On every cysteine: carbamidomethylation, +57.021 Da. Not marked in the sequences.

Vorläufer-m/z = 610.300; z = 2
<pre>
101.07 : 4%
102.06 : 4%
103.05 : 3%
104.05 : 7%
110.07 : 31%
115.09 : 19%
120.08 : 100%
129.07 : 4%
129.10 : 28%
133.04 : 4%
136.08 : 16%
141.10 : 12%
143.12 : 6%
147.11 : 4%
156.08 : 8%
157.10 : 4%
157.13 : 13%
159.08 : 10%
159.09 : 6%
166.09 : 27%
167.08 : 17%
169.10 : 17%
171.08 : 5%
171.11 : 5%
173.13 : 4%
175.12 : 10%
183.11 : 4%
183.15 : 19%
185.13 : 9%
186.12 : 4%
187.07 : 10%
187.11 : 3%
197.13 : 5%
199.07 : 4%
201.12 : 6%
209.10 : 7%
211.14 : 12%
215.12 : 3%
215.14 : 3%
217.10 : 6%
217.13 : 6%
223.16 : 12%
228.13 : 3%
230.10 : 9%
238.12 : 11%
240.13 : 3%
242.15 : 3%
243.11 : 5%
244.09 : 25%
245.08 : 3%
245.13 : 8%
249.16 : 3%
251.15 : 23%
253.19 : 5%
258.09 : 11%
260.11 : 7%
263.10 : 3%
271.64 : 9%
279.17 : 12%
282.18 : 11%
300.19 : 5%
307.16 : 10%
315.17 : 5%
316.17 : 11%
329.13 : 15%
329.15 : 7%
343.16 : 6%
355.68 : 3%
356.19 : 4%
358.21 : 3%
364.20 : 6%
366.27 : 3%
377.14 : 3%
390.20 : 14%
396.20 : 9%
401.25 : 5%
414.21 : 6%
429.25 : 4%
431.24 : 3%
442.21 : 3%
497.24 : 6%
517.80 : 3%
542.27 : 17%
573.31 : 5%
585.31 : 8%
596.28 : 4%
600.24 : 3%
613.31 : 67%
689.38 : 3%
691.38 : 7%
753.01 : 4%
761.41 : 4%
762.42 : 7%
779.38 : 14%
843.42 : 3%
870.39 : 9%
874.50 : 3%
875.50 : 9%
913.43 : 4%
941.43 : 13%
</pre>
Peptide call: HLYQAPCALF (99%)
Modifications: only the fixed ones | Theoretical neutral mass: 1218.5856 Da | Matched intensity: 42% | Cleavage: one end was not made by the enzyme | Order not fixed by the main ion series: H1-L2
Peaks accounted for:
ion	m/z
imm(F)	120.08
b5	613.31
imm(H)	110.07
y1	166.09
b2	251.15
b4	542.27
imm(Y)	136.08
int APC	329.13
b8	941.43
y2	279.17
a2	223.16
b5++	307.16
b7	870.39
b3-H2O	396.20
a5	585.31
b3	414.21
imm(Q)	101.07
imm(C(cam))	133.04
a8	913.43
b5-NH3	596.28
int PCAL	442.21
b6++	355.68

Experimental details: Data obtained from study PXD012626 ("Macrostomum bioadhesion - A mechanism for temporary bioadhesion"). The sample was sourced from Macrostomum lignano. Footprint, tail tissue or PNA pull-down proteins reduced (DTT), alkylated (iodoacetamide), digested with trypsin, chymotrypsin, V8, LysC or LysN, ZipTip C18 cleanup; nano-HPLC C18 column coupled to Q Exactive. Sample details: strain: DV1. The protein sample was treated with trypsin for digestion. Peptides were fragmented with HCD and the spectra were recorded on Q Exactive.